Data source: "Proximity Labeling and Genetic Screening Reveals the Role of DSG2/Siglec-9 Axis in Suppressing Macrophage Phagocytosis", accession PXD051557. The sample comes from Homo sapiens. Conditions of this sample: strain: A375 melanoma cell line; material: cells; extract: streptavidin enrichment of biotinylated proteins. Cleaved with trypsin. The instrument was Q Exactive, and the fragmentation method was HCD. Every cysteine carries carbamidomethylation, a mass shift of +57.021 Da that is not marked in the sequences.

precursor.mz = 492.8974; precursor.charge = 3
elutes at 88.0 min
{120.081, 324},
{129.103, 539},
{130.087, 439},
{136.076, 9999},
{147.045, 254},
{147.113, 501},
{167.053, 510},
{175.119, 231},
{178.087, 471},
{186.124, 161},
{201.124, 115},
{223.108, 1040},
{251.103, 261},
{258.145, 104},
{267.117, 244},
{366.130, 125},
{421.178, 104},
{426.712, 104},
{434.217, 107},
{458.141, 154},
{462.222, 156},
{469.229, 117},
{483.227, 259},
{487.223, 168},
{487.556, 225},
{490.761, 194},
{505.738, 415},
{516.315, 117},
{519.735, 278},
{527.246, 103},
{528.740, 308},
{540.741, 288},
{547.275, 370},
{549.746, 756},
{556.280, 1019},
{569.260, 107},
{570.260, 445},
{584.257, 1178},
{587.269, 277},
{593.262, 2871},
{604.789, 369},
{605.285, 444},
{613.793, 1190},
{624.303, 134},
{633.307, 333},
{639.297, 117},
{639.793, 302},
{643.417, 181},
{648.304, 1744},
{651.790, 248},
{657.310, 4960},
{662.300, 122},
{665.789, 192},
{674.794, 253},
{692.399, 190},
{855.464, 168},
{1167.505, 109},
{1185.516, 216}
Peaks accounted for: 129.103 = y1-H2O+, 130.087 = y1-NH3+, 136.076 = imm Y, 147.113 = y1+, 223.108 = a2+, 251.103 = b2+, 366.130 = b3+, 434.217 = y8++, 487.223 = prec-NH3+++, 487.556 = prec-NH3+++ iso1, 490.761 = y9++, 547.275 = y10-H2O++, 556.280 = y10++, 604.789 = y11-H2O++, 605.285 = y11-NH3++, 613.793 = y11++, 648.304 = y12-H2O++, 657.310 = y12++
What it could be: {"YSDMIVAAIQAEK with a calcium ion in place of two protons (+37.947 Da); the site is not settled": "90%"}
Organism: Homo sapiens